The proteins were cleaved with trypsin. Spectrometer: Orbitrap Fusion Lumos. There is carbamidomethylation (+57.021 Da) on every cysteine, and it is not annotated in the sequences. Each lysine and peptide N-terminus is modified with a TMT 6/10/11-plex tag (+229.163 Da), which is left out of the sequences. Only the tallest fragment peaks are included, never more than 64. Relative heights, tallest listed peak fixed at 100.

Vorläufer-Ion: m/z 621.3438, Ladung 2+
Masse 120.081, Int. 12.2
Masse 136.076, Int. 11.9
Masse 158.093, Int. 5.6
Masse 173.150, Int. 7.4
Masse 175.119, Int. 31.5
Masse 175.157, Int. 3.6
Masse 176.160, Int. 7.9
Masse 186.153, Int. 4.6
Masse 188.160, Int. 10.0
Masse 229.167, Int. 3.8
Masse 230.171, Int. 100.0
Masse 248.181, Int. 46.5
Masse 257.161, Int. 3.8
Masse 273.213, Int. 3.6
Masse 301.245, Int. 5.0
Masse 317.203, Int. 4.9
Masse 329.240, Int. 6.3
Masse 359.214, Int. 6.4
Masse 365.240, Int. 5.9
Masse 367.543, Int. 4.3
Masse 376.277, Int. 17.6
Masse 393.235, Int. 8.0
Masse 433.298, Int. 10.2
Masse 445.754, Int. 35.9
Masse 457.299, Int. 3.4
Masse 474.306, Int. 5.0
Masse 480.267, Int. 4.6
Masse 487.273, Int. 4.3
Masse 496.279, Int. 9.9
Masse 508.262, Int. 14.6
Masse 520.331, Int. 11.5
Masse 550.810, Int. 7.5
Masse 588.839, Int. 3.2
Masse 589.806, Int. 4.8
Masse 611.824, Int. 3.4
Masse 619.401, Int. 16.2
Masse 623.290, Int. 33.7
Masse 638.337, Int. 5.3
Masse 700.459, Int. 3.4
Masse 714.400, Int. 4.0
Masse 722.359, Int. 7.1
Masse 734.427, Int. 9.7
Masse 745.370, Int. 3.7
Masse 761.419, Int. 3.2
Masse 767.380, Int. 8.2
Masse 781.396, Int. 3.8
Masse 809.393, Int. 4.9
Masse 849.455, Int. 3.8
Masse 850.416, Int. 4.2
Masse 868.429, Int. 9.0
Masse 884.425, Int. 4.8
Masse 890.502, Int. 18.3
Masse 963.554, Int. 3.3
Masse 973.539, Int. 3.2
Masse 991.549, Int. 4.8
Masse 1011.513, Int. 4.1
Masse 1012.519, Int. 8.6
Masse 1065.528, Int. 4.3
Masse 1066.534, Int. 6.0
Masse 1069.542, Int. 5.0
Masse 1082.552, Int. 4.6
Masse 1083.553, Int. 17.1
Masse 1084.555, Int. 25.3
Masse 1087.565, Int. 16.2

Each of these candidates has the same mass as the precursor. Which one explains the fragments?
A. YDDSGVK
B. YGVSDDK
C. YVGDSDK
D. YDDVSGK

D, namely YDDVSGK.

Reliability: 99%
Peak identities: intact tag (230.17); b3 (623.29); y1 (376.28); y4 (619.40); b2 (508.26); immonium Y (136.08); y3 (520.33); y2 (433.30); y5 (734.43); b1 (393.24); b4 (722.36); a1 (365.24); b5 (809.39); a2 (480.27); y6 (849.46); a5 (781.40)
Looks chimeric with: SYASETVVR, 2+, precursor 620.84. Ions: y1 (175.12); y4 (474.31); b4 (638.34); y7 (761.42); b5 (767.38); b6 (868.43)